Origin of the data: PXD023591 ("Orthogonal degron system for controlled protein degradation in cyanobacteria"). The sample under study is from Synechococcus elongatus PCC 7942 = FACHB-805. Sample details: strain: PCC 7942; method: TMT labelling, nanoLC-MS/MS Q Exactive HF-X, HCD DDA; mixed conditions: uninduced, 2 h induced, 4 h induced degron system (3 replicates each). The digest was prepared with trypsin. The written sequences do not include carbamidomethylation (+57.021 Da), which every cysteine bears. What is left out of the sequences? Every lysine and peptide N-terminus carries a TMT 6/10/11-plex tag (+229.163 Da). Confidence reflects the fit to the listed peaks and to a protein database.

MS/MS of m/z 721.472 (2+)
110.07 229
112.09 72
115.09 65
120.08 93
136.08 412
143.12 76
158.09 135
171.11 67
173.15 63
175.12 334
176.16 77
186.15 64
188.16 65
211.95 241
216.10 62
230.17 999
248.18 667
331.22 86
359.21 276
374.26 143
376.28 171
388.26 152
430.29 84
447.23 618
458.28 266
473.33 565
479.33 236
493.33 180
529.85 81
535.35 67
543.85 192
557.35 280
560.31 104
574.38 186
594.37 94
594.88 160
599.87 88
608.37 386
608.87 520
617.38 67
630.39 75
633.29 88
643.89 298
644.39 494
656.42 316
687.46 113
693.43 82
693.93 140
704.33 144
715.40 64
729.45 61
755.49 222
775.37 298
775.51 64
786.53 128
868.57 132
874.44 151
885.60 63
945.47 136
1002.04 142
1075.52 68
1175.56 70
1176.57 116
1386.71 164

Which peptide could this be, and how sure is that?
EVVVVITPK [99%]

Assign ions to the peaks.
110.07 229 n/a
112.09 72 n/a
115.09 65 n/a
120.08 93 n/a
136.08 412 n/a
143.12 76 n/a
158.09 135 n/a
171.11 67 n/a
173.15 63 n/a
175.12 334 n/a
176.16 77 n/a
186.15 64 n/a
188.16 65 n/a
211.95 241 n/a
216.10 62 n/a
230.17 999 whole tag
248.18 667 n/a
331.22 86 a1
359.21 276 b1
374.26 143 n/a
376.28 171 y1
388.26 152 n/a
430.29 84 a2
447.23 618 n/a
458.28 266 b2
473.33 565 y2
479.33 236 n/a
493.33 180 n/a
529.85 81 n/a
535.35 67 n/a
543.85 192 n/a
557.35 280 b3
560.31 104 n/a
574.38 186 y3
594.37 94 n/a
594.88 160 n/a
599.87 88 n/a
608.37 386 n/a
608.87 520 n/a
617.38 67 n/a
630.39 75 n/a
633.29 88 n/a
643.89 298 n/a
644.39 494 n/a
656.42 316 b4
687.46 113 y4
693.43 82 n/a
693.93 140 n/a
704.33 144 n/a
715.40 64 n/a
729.45 61 n/a
755.49 222 b5
775.37 298 n/a
775.51 64 n/a
786.53 128 y5
868.57 132 b6
874.44 151 n/a
885.60 63 y6
945.47 136 n/a
1002.04 142 n/a
1075.52 68 n/a
1175.56 70 n/a
1176.57 116 n/a
1386.71 164 n/a
Apparently also in the isolation window: SKTPLTEAVAAADSQGR [z=3] - y1 175.12, y4 447.23, y6 633.29, y7 704.33, y8 775.37, b3 775.51, y9 874.44, y10 945.47, y12 1175.56